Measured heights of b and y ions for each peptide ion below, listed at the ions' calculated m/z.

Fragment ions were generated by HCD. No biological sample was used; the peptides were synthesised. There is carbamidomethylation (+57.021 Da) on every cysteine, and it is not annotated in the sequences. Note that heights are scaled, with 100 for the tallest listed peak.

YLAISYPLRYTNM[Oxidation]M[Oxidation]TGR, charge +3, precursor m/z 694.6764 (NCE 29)
175.1190	3	y1
277.1547	42	b2
348.1918	24	b3
461.2758	2	b4
548.3079	1	b5
581.2606	2	y9++
686.3290	20	y11++
767.8607	15	y12++
811.3767	66	y13++
867.9188	35	y14++
903.4373	100	y15++
959.9793	8	y16++

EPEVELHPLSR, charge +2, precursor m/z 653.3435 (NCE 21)
175.1190	7	y1
227.1026	5	b2
262.1510	9	y2
356.1452	6	b3
455.2137	16	b4
472.2878	100	y4
475.7745	8	y8++
540.2958	35	y9++
584.2562	12	b5
588.8222	46	y10++
609.3467	66	y5
697.3403	22	b6
722.4308	33	y6
834.3992	33	b7
851.4734	41	y7
950.5418	14	y8
1044.5360	5	b9
1079.5844	8	y9

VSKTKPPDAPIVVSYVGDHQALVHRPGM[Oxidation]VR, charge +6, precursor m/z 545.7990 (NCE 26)
175.1190	1	y1
187.1077	6	b2
315.2027	1	b3
341.1941	1	b10+++
366.2027	1	y6++
411.9116	1	b12+++
416.2504	1	b4
427.2399	1	y11+++
427.2425	1	b8++
434.7321	2	y7++
444.9344	1	b13+++
462.7611	8	b9++
472.9262	6	y12+++
473.9450	3	b14+++
484.2664	3	y8++
511.2875	16	b10++
530.2757	36	y14+++
540.8084	2	y9++
544.3453	3	b5
561.3223	1	b16+++
563.2985	55	y15+++
567.8295	65	b11++
575.2970	1	y5
576.3270	5	y10++
617.3637	59	b12++
617.6530	38	y16+++
640.3562	5	y11++
646.6636	100	y17+++
666.8979	7	b13++
679.6864	28	y18+++
707.0443	1	b20+++
708.8857	5	y12++
710.4139	4	b14++
712.7092	2	y19+++
766.3992	1	y13++
791.9456	1	b15++
794.9099	11	y14++
844.4441	4	y15++
924.5149	2	b9
925.9758	1	y16++
1134.6517	2	b11

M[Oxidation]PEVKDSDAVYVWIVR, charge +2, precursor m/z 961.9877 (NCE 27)
175.1190	16	y1
245.0954	32	b2
274.1874	6	y2
374.1380	39	b3
387.2714	13	y3
473.2065	49	b4
573.3508	33	y4
601.3014	10	b5
672.4191	16	y5
675.8159	5	b12++
716.3284	13	b6
725.8881	18	y12++
768.8556	4	b13++
775.4223	19	y13++
803.3604	4	b7
835.4825	33	y6
839.9436	35	y14++
888.4700	30	y15++
918.3873	13	b8
934.5509	15	y7
989.4244	4	b9
1005.5880	46	y8
1088.4928	5	b10
1120.6150	13	y9
1207.6470	46	y10
1322.6740	100	y11
1350.6246	12	b12
1450.7689	83	y12
1536.7039	4	b13
1549.8373	29	y13
1678.8799	8	y14
1748.8564	4	b15

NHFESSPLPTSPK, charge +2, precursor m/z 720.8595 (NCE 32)
147.1128	4	y1
244.1656	37	y2
252.1091	100	b2
331.1976	14	y3
399.1775	26	b3
400.1721	5	b7++
432.2453	3	y4
505.2405	1	b9++
528.2201	13	b4
529.2980	53	y5
595.3086	1	y11++
615.2521	5	b5
642.3821	2	y6
663.8381	18	y12++
702.2842	7	b6
739.4349	21	y7
826.4669	11	y8
912.4210	13	b8
913.4989	22	y9
1009.4738	1	b9
1042.5415	34	y10
1110.5215	1	b10
1189.6100	56	y11
1197.5535	2	b11

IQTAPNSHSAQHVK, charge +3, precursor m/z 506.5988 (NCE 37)
147.1128	29	y1
242.1499	25	b2
246.1812	31	y2
383.2401	28	y3
447.2330	12	y8++
504.2489	23	b10++
504.2545	23	y9++
511.2987	17	y4
552.7809	100	y10++
582.3358	17	y5
588.2994	27	y11++
669.3679	54	y6
806.4268	19	y7
893.4588	23	y8
1007.4905	11	b10
1007.5017	11	y9
1104.5544	23	y10

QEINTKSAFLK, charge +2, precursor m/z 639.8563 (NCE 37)
147.1128	100	y1
258.1085	60	b2
260.1969	51	y2
371.1925	16	b3
397.7422	5	y7++
407.2653	23	y3
454.7636	9	y8++
478.3024	17	y4
485.2354	5	b4
511.3057	4	y9++
565.3344	56	y5
566.8035	3	b10++
575.8270	3	y10++
693.4294	27	y6
794.4771	33	y7
908.5200	42	y8
1021.6041	25	y9
1132.5997	2	b10
1150.6466	4	y10

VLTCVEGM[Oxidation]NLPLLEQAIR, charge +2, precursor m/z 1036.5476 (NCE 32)
175.1190	11	y1
213.1598	14	b2
288.2030	5	y2
314.2074	7	b3
359.2401	9	y3
474.2381	7	b4
487.2987	17	y4
573.3065	4	b5
616.3413	19	y5
702.3491	3	b6
729.4254	13	y6
759.3705	2	b7
906.4059	2	b8
930.4713	1	y16++
939.5622	100	y8
1020.4489	2	b9
1052.6462	14	y9
1133.5330	5	b10
1166.6892	17	y10
1230.5857	1	b11
1313.7246	4	y11
1370.7461	15	y12
1499.7887	14	y13
1598.8571	4	y14
1758.8877	1	y15
1859.9354	1	y16

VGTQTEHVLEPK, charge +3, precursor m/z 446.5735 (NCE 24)
147.1128	3	y1
157.0972	10	b2
187.1077	1	y3++
244.1656	25	y2
258.1448	2	b3
361.7134	2	y6++
373.2082	2	y3
377.1799	1	b7++
386.2034	1	b4
426.2347	3	y7++
426.7141	1	b8++
476.7585	7	y8++
483.2562	1	b9++
486.2922	4	y4
540.7878	6	y9++
547.7775	4	b10++
585.3607	2	y5
591.3117	32	y10++
596.3038	1	b11++
619.8224	100	y11++
722.4196	2	y6
753.3526	1	b7
851.4622	1	y7
952.5098	2	y8

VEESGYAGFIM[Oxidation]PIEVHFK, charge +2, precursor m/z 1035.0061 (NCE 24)
147.1128	4	y1
229.1183	16	b2
294.1812	15	y2
358.1609	13	b3
431.2401	35	y3
445.1929	6	b4
502.2144	6	b5
530.3085	26	y4
659.3511	25	y5
665.2777	26	b6
667.3523	3	y11++
702.8708	4	y12++
736.3148	28	b7
772.4352	2	y6
784.4025	10	y13++
793.3363	10	b8
812.9133	16	y14++
856.4293	32	y15++
869.4880	94	y7
888.4191	3	b16++
920.9506	39	y16++
940.4047	24	b9
961.9533	8	b17++
985.4719	9	y17++
1016.5234	69	y8
1053.4888	24	b10
1129.6074	56	y9
1200.5242	32	b11
1276.6759	21	y10
1333.6973	100	y11
1404.7344	66	y12
1410.6610	4	b13
1539.7036	6	b14
1567.7977	12	y13
1624.8192	10	y14
1638.7720	5	b15
1711.8512	5	y15
1840.8938	4	y16